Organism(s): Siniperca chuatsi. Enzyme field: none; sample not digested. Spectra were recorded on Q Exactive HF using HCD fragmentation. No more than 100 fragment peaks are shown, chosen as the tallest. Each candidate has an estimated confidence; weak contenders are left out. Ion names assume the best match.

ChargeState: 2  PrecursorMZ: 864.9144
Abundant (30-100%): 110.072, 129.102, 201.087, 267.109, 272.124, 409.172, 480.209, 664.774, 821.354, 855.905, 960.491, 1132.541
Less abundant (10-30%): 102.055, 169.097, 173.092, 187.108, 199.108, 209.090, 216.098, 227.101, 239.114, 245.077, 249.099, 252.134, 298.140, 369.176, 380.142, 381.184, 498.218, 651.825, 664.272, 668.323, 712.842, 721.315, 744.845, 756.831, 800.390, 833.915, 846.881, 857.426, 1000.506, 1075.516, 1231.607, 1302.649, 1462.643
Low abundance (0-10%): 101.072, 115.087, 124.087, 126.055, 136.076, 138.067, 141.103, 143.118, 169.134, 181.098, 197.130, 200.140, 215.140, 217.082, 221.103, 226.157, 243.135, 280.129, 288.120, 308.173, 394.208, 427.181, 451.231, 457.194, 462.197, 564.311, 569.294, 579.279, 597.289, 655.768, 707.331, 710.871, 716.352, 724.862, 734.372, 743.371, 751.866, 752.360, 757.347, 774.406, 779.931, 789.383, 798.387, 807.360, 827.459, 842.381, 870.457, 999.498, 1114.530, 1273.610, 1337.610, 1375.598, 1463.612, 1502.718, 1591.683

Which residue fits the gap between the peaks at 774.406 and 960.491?
The residue matching the gap of 186.085 is tryptophan (W), residue mass 186.079.

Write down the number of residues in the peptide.
Peptide length = 15 residues.

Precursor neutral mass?
Result 1727.814 Da; calc: (m/z − 1.00728) × 2.

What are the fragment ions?
y6 = 774.41, y7 = 960.49, y8 = 1075.52, y9 = 1132.54, y10 = 1231.61, y11 = 1302.65, y11^2+ = 651.83, y12^2+ = 716.35, y13 = 1502.72, y13^2+ = 751.87, y14^2+ = 800.39, b2 = 227.10, b3 = 298.14, b4 = 427.18, b5 = 498.22, b6 = 597.29, b14^2+ = 798.39, y2-18 = 245.08, y9-18 = 1114.53, y12-18^2+ = 707.33, b2-18 = 209.09, b3-18 = 280.13, b4-18 = 409.17, b5-18 = 480.21, b6-18 = 579.28, b12-18^2+ = 668.32, b13-18^2+ = 724.86, b14-18^2+ = 789.38, a1 = 102.06, a2 = 199.11, a6 = 569.29, prec-18^2+ = 855.91, int AEA = 272.12, int PAEA = 369.18

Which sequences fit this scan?
#1 EPAEAVGDWRKNIED [firm]

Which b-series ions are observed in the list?
b2, b3, b4, b5, b6 and b14.

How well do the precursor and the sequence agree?
Since the calculated m/z is 864.9130, the error works out to +1.6 ppm.

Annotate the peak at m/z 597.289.
The signal at m/z 597.289 corresponds to b6, namely the first 6 residues (EPAEAV), charge 1+.